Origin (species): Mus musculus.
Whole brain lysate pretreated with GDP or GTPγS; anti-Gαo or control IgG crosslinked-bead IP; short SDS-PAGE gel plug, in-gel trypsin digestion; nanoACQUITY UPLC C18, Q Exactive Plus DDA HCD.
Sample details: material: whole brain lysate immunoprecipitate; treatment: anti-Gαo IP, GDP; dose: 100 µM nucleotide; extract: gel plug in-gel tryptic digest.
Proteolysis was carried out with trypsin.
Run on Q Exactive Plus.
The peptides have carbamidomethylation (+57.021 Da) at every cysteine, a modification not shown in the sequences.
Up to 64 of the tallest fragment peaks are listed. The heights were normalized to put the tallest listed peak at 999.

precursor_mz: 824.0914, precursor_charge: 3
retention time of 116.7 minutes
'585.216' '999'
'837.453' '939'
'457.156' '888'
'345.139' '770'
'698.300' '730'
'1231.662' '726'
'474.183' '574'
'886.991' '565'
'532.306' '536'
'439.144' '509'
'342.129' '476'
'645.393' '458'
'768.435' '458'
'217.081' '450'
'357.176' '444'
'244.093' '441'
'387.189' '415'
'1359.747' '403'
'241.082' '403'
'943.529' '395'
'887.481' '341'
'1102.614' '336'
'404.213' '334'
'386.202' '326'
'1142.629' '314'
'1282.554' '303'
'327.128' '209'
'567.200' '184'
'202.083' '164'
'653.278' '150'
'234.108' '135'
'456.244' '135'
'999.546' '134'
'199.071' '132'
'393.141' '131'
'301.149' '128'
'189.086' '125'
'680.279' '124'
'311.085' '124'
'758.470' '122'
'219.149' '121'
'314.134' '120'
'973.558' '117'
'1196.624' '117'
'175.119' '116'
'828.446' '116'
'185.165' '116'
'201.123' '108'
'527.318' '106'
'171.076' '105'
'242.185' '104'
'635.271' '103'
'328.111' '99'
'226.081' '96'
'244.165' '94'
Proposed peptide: (-17.03)-QETDQLVSNLKEENTLLKQEK (confident, 99%)
Molecular formula: C105H176N28O40
Theoretical neutral mass: 2469.2599 Da
Precursor error: -3.0 ppm
Share of listed intensity explained: 81%
Protein: Unconventional myosin-Va (Myo5a, Q99104)
Taxon: Mus musculus
Observed mass: 2469.252 Da
Annotation:
404.21: y3
532.31: y4
645.39: y5
758.47: y6
973.56: y8
1102.61: y9
1231.66: y10
1359.75: y11
837.45: y14++
886.99: y15++
943.53: y16++
241.08: b2
342.13: b3
457.16: b4
585.22: b5
698.30: b6
386.20: y3-H2O
387.19: y3-NH3
828.45: y14-H2O++
439.14: b4-H2O
567.20: b5-H2O
680.28: b6-H2O
314.13: a3
189.09: internal-TD-CO
199.07: internal-TD-H2O
202.08: internal-SN
217.08: internal-TD
242.19: internal-LK
244.09: internal-DQ
301.15: internal-VSN
327.13: internal-TDQ-H2O
345.14: internal-TDQ
357.18: internal-DQL
456.24: internal-DQLV
474.18: internal-ETDQ